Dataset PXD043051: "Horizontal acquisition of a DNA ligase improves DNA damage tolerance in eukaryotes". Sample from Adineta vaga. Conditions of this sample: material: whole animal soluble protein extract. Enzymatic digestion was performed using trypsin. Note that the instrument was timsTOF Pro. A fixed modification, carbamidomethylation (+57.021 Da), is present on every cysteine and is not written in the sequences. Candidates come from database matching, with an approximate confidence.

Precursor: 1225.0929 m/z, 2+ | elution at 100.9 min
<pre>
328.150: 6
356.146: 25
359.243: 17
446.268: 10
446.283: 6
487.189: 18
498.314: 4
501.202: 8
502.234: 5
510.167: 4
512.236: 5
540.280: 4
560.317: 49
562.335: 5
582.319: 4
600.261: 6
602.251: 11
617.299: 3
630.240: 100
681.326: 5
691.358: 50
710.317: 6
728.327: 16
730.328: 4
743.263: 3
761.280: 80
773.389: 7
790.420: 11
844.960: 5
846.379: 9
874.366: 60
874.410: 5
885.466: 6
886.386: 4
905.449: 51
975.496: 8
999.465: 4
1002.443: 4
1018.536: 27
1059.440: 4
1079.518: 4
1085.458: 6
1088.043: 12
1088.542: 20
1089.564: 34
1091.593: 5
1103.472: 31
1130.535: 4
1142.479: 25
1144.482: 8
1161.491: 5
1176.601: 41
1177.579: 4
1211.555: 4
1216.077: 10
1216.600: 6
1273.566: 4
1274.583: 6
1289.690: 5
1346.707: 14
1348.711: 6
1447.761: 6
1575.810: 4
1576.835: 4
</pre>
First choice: (pyro)-EYPEEMIQTGISAIDVMNSIAR
Reliability: 75%
Other possibilities: something unlisted, 25%
Measured neutral mass: 2448.171 Da
Labelled peaks:
b5	630.240
b6	761.280
b7	874.366
y8	905.449
y6	691.358
y5	560.317
y11	1176.601
y10	1089.564
b9	1103.472
y9	1018.536
b10-H2O	1142.479
int(PEE)	356.146
y20 2+ 13C	1088.542
int(PEEM)	487.189
y3	359.243
int(PEEMIQ)	728.327
y13	1346.707
y20 2+	1088.043
y7	790.420
y4	446.268
p-H2O 2+	1216.077
b4	501.202
y7-NH3	773.389
b9-H2O	1085.458
p-NH3 2+	1216.600
y14	1447.761
y16 2+	844.960
y12	1289.690
int(EMIQ)	502.234
y15	1575.810
y20-NH3 2+	1079.518
b8	1002.443
b11	1273.566
b6-H2O	743.263